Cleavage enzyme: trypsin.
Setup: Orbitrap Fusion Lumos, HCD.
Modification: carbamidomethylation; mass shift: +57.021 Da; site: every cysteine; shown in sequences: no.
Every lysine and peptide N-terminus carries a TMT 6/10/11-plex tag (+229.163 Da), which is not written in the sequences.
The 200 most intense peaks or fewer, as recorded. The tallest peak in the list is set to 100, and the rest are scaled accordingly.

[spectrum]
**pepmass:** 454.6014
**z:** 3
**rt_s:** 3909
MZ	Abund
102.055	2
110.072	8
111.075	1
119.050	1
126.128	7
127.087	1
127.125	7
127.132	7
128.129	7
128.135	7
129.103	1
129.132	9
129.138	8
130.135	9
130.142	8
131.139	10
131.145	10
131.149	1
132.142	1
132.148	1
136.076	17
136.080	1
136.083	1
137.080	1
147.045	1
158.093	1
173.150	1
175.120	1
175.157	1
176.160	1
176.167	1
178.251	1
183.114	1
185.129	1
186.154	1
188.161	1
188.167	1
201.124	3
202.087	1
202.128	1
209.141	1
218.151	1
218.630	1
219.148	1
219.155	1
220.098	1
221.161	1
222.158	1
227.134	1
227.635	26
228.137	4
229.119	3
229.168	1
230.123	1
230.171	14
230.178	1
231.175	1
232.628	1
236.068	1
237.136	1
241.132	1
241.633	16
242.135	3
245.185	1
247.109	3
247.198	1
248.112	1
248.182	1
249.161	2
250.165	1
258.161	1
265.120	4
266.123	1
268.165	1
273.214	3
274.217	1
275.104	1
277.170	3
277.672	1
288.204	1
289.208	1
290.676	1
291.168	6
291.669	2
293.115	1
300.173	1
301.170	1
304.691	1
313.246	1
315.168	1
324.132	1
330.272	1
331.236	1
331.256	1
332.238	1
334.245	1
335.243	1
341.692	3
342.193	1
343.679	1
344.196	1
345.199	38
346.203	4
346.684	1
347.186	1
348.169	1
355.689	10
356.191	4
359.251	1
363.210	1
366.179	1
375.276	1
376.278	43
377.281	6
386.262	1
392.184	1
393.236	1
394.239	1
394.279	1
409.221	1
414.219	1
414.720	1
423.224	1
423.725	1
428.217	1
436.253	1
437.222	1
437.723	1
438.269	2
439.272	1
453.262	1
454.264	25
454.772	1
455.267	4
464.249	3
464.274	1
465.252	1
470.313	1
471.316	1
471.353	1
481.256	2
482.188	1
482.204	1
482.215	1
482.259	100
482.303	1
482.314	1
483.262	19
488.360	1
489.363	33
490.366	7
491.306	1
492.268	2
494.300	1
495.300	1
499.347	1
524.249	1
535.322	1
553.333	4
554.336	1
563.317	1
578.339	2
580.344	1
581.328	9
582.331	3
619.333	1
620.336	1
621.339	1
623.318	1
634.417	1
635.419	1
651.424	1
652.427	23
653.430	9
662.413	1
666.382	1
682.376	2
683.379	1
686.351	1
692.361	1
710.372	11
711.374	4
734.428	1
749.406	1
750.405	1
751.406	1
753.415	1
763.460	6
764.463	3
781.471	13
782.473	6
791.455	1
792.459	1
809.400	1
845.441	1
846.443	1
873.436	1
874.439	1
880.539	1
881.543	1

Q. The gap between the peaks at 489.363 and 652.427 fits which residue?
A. A difference of 163.064 is observed; it matches tyrosine (Y), residue mass 163.063.

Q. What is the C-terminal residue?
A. Lysine [K].

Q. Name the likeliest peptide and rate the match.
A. DHVEYLK
Posterior probability: 99%
Other contenders: none close

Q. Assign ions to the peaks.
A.
m/z 482.26: b2
m/z 376.28: y1
m/z 345.20: b1
m/z 489.36: y2
m/z 652.43: y3
m/z 483.26: b2 iso1
m/z 136.08: imm(Y)
m/z 241.63: b2^2
m/z 230.17: tag ion
m/z 781.47: y4
m/z 710.37: b4
m/z 355.69: b4^2
m/z 131.15: tag reporter
m/z 131.14: tag reporter
m/z 581.33: b3
m/z 653.43: y3 iso1
m/z 129.13: tag reporter
m/z 130.14: tag reporter
m/z 130.14: tag reporter
m/z 129.14: tag reporter
m/z 110.07: imm(H)
m/z 128.14: tag reporter
m/z 490.37: y2 iso1
m/z 126.13: tag reporter
m/z 127.13: tag reporter
m/z 127.13: tag reporter
m/z 128.13: tag reporter
m/z 782.47: y4 iso1
m/z 377.28: y1 iso1
m/z 291.17: b3^2
m/z 763.46: y4-H2O
m/z 711.37: b4 iso1
m/z 553.33: a3
m/z 346.20: b1 iso1
m/z 265.12: int(EY-CO)
m/z 356.19: b4^2 iso1
m/z 242.14: b2^2 iso1
m/z 464.25: b2-H2O
m/z 764.46: y4-H2O iso1
m/z 201.12: int(VE-CO)
m/z 229.12: int(VE)
m/z 582.33: b3 iso1
m/z 102.06: imm(E)
m/z 682.38: a4
m/z 291.67: b3^2 iso1
m/z 873.44: b5
m/z 359.25: y1-NH3
m/z 137.08: imm(Y) iso1
m/z 845.44: a5
m/z 231.18: tag ion iso1
m/z 554.34: a3 iso1
m/z 293.12: int(EY)
m/z 346.68: b4-H2O^2
m/z 437.22: b5^2
m/z 880.54: y5
m/z 874.44: b5 iso1
m/z 683.38: a4 iso1
m/z 846.44: a5 iso1
m/z 232.63: b2-H2O^2
m/z 465.25: b2-H2O iso1
m/z 437.72: b5^2 iso1
m/z 266.12: int(EY-CO) iso1
m/z 881.54: y5 iso1
m/z 209.14: int(HV-CO)
m/z 237.14: int(HV)
m/z 275.10: int(EY-H2O)
m/z 634.42: y3-H2O
m/z 132.14: tag reporter iso1
m/z 563.32: b3-H2O
m/z 230.12: int(VE) iso1
m/z 692.36: b4-H2O
m/z 245.19: y2^2
m/z 132.15: tag reporter iso1
m/z 471.35: y2-H2O
m/z 111.08: imm(H) iso1
m/z 202.13: int(VE-CO) iso1
m/z 392.18: int(VEY)
m/z 348.17: int(HVE-H2O)
m/z 428.22: b5-H2O^2
m/z 366.18: int(HVE)
m/z 347.19: b4-H2O^2 iso1
m/z 131.15: tag reporter
m/z 635.42: y3-H2O iso1

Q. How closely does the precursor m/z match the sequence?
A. m/z calculated: 454.5992. Resulting error: +4.9 ppm.

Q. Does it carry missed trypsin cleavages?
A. The peptide contains none.

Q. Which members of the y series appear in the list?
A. y1, y2, y3, y4 and y5.

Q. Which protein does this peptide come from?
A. YCII-related (Dhaf_1746, B8FPX8), residues 19 to 25.